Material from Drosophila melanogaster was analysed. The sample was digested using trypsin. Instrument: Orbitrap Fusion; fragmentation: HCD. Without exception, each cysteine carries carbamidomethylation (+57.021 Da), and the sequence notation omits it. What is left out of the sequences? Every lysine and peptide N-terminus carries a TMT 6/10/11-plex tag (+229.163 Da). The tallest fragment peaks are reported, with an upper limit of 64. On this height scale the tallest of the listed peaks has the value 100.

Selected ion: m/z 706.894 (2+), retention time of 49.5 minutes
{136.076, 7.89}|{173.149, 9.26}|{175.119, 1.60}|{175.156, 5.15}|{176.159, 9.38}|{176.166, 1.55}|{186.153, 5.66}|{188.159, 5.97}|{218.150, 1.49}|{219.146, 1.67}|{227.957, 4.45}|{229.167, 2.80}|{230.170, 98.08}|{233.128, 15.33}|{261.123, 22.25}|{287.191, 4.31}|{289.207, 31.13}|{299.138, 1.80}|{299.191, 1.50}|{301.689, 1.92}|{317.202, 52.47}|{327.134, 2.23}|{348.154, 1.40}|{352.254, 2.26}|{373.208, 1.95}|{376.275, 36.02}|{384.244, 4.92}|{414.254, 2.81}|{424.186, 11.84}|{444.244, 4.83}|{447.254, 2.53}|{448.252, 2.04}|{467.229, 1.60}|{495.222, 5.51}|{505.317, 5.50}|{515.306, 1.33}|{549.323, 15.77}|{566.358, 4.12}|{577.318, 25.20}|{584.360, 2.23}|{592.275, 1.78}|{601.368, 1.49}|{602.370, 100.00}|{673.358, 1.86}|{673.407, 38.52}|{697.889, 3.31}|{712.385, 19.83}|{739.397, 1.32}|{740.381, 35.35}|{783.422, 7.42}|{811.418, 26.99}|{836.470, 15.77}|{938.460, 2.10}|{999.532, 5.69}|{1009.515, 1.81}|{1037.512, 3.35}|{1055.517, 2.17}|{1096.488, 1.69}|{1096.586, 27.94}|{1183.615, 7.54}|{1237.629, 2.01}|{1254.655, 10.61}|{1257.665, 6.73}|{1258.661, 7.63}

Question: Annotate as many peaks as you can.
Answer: y3 at 602.370, tag ion at 230.170, b1 at 317.202, y4 at 673.407, y1 at 376.275, b4 at 740.381, a1 at 289.207, y7 at 1096.586, b5 at 811.418, b3 at 577.318, internal PY at 261.123, a4 at 712.385, a3 at 549.323, y5 at 836.470, internal PY-28 at 233.128, internal PYY at 424.186, immonium Y at 136.076, a5 at 783.422, y6 at 999.532, internal PYYA at 495.222, y2 at 505.317, b7 at 1037.512, p-18^2 at 697.889, b2 at 414.254, internal YY at 327.134, y3-18 at 584.360, a7 at 1009.515, internal YY-28 at 299.138, internal PYYAP at 592.275

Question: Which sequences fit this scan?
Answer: SPYYAPEK
Match probability: 99%